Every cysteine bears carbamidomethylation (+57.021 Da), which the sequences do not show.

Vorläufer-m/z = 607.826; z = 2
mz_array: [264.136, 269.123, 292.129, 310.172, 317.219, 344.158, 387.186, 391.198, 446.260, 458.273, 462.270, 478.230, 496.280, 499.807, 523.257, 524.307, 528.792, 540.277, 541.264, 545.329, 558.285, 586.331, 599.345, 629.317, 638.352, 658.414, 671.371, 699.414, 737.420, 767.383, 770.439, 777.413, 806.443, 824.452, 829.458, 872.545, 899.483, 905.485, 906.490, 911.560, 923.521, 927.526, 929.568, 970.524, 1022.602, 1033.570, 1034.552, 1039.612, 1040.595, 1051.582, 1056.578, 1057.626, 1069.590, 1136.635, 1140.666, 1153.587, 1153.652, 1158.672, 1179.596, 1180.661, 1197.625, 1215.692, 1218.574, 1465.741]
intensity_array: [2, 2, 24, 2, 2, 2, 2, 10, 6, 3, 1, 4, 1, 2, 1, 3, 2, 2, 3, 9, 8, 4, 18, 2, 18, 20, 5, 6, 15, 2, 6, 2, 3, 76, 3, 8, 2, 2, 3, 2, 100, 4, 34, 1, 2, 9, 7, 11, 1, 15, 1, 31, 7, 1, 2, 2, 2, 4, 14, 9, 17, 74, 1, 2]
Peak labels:
524.307 → y3
638.352 → y4
737.420 → y5
824.452 → y6
923.521 → y7
1051.582 → y8
292.129 → b2
391.198 → b3
478.230 → b4
806.443 → y6-H2O
906.490 → y7-NH3
1033.570 → y8-H2O
1034.552 → y8-NH3
264.136 → a2
Interpretation: YQVSVNK(hib)YK (confidence 90%)
Modifications: hydroxyisobutyrylation on K7
Cleavages seen: 6 of 8
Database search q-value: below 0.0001
Measured neutral mass: 1213.637 Da
Residues whose order the peaks leave open: K7-K9

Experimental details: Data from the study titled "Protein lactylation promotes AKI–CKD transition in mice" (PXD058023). The material is from Mus musculus. Experimental condition: material: kidney. Proteins were subjected to digestion with trypsin. Measured on timsTOF Pro. Fragment m/z values are singly charged equivalents where a charge could be assigned, and as recorded otherwise.